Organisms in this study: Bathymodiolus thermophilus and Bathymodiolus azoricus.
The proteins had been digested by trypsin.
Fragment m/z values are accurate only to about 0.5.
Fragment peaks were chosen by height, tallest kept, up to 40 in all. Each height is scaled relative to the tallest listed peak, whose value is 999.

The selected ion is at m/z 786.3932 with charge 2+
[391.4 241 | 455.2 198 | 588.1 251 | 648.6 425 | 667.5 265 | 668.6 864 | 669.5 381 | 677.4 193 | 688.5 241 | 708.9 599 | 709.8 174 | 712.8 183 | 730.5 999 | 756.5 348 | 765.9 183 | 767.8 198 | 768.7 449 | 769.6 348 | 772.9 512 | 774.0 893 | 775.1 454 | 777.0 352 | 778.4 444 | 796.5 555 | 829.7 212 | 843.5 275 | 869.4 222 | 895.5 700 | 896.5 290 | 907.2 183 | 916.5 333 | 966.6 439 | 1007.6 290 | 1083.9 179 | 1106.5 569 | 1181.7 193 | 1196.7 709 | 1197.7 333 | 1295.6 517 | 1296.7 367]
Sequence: IYVDDAVQNYMLK
Confidence in the match: very high, 99%
Mods: none
Formula: C71H110N16O22S
Theoretical neutral mass: 1570.7701 Da
Neutral mass: 1570.772 Da
Residues the ladder does not order: I1-Y2, N9-Y10, M11-K13
Fragment assignments:
[391.4 241 "y3" | 455.2 198 "unassigned" | 588.1 251 "unassigned" | 648.6 425 "y11 2+" | 667.5 265 "unassigned" | 668.6 864 "y5" | 669.5 381 "y5 iso1" | 677.4 193 "b6" | 688.5 241 "unassigned" | 708.9 599 "unassigned" | 709.8 174 "unassigned" | 712.8 183 "unassigned" | 730.5 999 "unassigned" | 756.5 348 "unassigned" | 765.9 183 "unassigned" | 767.8 198 "unassigned" | 768.7 449 "unassigned" | 769.6 348 "unassigned" | 772.9 512 "unassigned" | 774.0 893 "unassigned" | 775.1 454 "unassigned" | 777.0 352 "precursor-H2O 2+" | 778.4 444 "unassigned" | 796.5 555 "y6" | 829.7 212 "unassigned" | 843.5 275 "unassigned" | 869.4 222 "unassigned" | 895.5 700 "y7" | 896.5 290 "y7 iso1" | 907.2 183 "unassigned" | 916.5 333 "unassigned" | 966.6 439 "y8" | 1007.6 290 "unassigned" | 1083.9 179 "unassigned" | 1106.5 569 "unassigned" | 1181.7 193 "b10" | 1196.7 709 "y10" | 1197.7 333 "y10 iso1" | 1295.6 517 "y11" | 1296.7 367 "y11 iso1"]